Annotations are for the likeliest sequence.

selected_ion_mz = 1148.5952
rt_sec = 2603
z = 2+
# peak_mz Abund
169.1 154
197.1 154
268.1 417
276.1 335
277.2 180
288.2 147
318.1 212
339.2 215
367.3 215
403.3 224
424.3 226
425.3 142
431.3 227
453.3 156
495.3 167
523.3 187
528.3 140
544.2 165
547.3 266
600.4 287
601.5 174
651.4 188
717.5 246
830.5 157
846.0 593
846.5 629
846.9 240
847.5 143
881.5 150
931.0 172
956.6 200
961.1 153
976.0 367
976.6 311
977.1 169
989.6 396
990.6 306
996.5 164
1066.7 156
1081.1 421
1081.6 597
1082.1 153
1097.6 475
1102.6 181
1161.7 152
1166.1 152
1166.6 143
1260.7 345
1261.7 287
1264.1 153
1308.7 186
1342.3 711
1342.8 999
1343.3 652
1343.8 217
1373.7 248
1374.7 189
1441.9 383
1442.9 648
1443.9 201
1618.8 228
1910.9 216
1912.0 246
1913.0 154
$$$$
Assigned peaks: 989.6 -> y8 | 1102.6 -> y9 +I | 1441.9 -> y12 +PLE | 1166.6 -> a10 | 990.6 -> y8 13C
Proposed sequence: TFEGEYKPLEIPEENLFLK, 0.60; alternatively other, 0.40
Measured neutral mass: 2295.176 Da

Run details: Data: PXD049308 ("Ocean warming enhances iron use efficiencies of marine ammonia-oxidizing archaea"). Sample source (organism): Nitrosopumilus maritimus SCM1. Conditions of this sample: strain: SCM1; material: whole cells; medium: trace metal clean medium with 1 mM ammonia. The peptides result from digestion with trypsin. The mass spectrometer was Orbitrap Fusion. Fragments were measured at unit resolution, so match them within 0.5 m/z.